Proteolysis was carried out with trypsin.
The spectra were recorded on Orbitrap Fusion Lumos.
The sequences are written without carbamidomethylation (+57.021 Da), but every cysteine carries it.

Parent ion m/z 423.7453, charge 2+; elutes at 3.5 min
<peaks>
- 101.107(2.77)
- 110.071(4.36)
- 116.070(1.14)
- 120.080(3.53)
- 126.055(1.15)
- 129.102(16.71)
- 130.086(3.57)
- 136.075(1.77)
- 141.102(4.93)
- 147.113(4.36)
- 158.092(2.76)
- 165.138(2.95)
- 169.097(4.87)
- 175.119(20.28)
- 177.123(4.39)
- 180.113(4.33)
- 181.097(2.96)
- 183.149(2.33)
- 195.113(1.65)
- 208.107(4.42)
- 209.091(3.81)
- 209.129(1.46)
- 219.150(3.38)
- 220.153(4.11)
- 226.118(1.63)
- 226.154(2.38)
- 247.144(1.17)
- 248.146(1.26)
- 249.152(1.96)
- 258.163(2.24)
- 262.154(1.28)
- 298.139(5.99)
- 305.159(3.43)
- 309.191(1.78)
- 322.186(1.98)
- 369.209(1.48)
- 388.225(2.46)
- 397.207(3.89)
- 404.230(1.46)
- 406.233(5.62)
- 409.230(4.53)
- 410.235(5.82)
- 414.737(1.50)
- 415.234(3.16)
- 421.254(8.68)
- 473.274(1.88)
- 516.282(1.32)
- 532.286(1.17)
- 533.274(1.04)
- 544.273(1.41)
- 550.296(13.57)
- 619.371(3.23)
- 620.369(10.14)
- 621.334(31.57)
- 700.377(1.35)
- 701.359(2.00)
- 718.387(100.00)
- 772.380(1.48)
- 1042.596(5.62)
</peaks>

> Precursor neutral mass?
Result 845.476 Da; calc: (m/z − 1.00728) × 2.

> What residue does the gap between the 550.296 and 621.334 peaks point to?
Taking the difference yields 71.038, in agreement with alanine (A), residue mass 71.037.

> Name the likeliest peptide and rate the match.
KPAEVFR
Confidence in the match: 99%

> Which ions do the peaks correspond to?
a(1) 101.107 | F immonium 120.080 | int PA-CO 141.102 | y(1)-NH3 158.092 | int PA 169.097 | y(1) 175.119 | b(2)-NH3 209.129 | int VF-CO 219.150 | b(2) 226.154 | int VF 247.144 | int PAE 298.139 | y(2)-NH3 305.159 | y(2) 322.186 | int PAEV 397.207 | y(3)-NH3 404.230 | parent-H2O++ 414.737 | parent-NH3++ 415.234 | y(3) 421.254 | y(4)-H2O 532.286 | y(4)-NH3 533.274 | int PAEVF 544.273 | y(4) 550.296 | y(5) 621.334 | y(6)-H2O 700.377 | y(6)-NH3 701.359 | y(6) 718.387

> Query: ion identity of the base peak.
That's y(6) at m/z 718.387, in other words the last 6 residues (PAEVFR), charge 1+.

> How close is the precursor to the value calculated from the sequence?
Taking 423.7452 as the calculated m/z, the error equals +0.1 ppm.

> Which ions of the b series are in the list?
b2.